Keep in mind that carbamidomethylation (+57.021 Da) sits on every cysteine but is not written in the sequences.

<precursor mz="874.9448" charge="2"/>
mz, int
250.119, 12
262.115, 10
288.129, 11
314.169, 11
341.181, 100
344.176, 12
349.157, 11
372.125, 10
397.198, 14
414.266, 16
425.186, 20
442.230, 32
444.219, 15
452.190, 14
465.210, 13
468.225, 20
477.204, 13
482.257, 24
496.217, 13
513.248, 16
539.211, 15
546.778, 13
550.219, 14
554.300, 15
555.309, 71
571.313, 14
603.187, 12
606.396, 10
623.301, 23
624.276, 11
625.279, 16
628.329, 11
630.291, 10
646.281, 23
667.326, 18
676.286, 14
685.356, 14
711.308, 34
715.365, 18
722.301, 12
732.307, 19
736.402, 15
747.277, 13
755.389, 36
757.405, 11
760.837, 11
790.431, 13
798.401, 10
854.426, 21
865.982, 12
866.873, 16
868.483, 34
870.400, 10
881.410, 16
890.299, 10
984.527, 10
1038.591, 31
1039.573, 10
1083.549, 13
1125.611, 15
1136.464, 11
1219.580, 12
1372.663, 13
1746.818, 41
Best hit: FGGYAQSGLLAEITPD[-18.0106]K (high)
Calculated monoisotopic mass: 1747.8781 Da | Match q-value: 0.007 | Species: Escherichia coli | Order taken from the database: F1-G3, G8-L9, A11-E12, P15-K17
Peak labels:
| m/z | ion |
|---|---|
| 341.181 | y3 |
| 442.230 | y4 |
| 555.309 | y5 |
| 755.389 | y7 |
| 868.483 | y8 |
| 1038.591 | y10 |
| 1125.611 | y11 |
| 262.115 | b3 |
| 425.186 | b4 |
| 496.217 | b5 |
| 624.276 | b6 |
| 711.308 | b7 |
| 881.410 | b9 |
| 667.326 | y6-NH3 |
| 554.300 | y11-H2O++ |
| 468.225 | a5 |
| 314.169 | internal-LAE |

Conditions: Sample: Mus musculus. The sample: material: sperm from caudal epididymis; time: 8 weeks old; multiplexed genotypes: Tmem232 knockout and wild type. Digestion: trypsin. Analysis was carried out on timsTOF Pro. The software merged each recognised isotope cluster into one peak at charge 1.